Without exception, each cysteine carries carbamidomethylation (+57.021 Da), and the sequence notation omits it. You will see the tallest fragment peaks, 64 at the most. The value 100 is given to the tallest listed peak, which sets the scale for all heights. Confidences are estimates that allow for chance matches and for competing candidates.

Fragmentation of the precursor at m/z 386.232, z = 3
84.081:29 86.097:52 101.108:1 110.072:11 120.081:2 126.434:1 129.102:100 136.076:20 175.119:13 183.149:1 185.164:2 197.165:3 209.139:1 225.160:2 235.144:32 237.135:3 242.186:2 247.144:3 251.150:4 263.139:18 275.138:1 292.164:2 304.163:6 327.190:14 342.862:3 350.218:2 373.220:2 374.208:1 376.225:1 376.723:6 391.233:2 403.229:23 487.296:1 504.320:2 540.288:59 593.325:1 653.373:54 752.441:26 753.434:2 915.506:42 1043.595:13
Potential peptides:
* LKYVIHVER (0.99)
Elemental formula: C54H89N15O13
Calculated monoisotopic mass: 1155.6764 Da
Intensity explained: 78%
Bond coverage: 8 of 8
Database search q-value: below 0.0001
Protein: KOW domain-containing protein (SMACR_07803, A0A8S8ZH19)
Protein positions: 172-180
Stretches of unproven order: none
Assignments: 84.081 is immonium K-NH3; 86.097 is immonium L/I; 101.108 is immonium K; 110.072 is immonium H; 136.076 is immonium Y; 175.119 is y1; 209.139 is HV-CO internal; 225.160 is b2-NH3; 235.144 is YV-CO internal; 237.135 is HV internal; 242.186 is b2; 251.150 is IH internal; 263.139 is YV internal; 292.164 is KY internal; 304.163 is y2; 327.190 is y5++; 350.218 is VIH internal; 376.225 is YVI internal; 376.723 is y6++; 391.233 is KYV internal; 403.229 is y3; 487.296 is b4-NH3; 504.320 is b4; 540.288 is y4; 653.373 is y5; 752.441 is y6; 915.506 is y7; 1043.595 is y8

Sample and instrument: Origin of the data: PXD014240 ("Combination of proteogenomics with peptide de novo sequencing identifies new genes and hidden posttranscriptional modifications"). This one is from Sordaria macrospora. Recorded for this sample: strain: R19027 (wild type); genotype: wild type; genome: PRJNA391581; material: mycelium; time: 7 days; medium: BMM liquid medium; method: trypsin digestion, pH 8. Digestion enzyme: trypsin.